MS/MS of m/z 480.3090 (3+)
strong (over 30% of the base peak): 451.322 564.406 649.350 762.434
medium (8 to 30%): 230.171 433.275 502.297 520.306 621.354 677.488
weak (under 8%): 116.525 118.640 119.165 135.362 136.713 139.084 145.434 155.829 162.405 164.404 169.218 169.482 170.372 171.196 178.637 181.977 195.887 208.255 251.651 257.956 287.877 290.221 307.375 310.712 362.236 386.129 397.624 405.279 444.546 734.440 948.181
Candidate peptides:
1) (+304.21)-GASEIILK(+304.21) - uncertain
2) (+304.21)-GASEILLK(+304.21) - uncertain
Neutral mass: 1437.905 Da
Matched peaks (first sequence): y1 451.32, y2 564.41, y3 677.49, b1 362.24, b2 433.28, b3 520.31, b4 649.35, b5 762.43, b3-H2O 502.30, a2 405.28, a4 621.35, a5 734.44

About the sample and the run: Sample origin: Mus musculus. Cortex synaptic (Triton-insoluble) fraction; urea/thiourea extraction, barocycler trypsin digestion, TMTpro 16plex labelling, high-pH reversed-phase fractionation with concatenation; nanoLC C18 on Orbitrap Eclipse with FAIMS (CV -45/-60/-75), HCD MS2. Conditions of this sample: strain: Ts65Dn x B6C3F1 offspring; material: cerebral cortex synaptic fraction; extract: Triton-insoluble synaptic fraction. Protein cleavage by trypsin.